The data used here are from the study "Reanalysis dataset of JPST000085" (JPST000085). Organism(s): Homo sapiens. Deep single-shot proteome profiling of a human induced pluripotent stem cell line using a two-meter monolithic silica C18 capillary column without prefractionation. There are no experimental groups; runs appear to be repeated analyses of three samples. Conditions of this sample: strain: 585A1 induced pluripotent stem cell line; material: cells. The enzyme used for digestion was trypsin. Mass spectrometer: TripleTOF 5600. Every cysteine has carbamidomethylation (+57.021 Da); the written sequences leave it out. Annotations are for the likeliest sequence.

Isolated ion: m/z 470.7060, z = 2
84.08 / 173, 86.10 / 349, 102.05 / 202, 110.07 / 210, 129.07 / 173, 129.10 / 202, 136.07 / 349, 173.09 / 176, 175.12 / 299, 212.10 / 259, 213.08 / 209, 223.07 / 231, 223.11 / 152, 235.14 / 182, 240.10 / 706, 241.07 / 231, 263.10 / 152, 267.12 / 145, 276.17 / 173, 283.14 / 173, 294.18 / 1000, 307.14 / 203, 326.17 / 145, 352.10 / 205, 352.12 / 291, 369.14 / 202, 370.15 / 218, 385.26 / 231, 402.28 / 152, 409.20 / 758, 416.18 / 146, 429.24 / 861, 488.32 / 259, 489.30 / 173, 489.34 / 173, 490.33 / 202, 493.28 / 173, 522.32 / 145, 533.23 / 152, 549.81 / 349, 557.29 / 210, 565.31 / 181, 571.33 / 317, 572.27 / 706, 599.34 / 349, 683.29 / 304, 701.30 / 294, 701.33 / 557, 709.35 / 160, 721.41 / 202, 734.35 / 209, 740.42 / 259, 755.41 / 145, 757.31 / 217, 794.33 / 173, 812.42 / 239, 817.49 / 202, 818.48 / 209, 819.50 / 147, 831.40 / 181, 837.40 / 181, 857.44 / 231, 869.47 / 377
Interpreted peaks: 294.18 y2 | 409.20 y3 | 572.27 y4 | 701.30 y5 | 240.10 b2 | 369.14 b3 | 129.10 y1-18 | 276.17 y2-18 | 683.29 y5-18 | 223.07 b2-17 | 352.12 b3-17 | 212.10 a2
Top hit: (-17.03)-QQEYDFK
Probability: 0.98
Alternatives: nothing close
Modified residues: cyclisation to pyroglutamate on the N-terminus | Precursor error: +0.0 ppm | Share of listed intensity explained: 30% | Backbone bonds with an ion: 4 of 6 | Organism: Homo sapiens | Neutral mass: 939.397 Da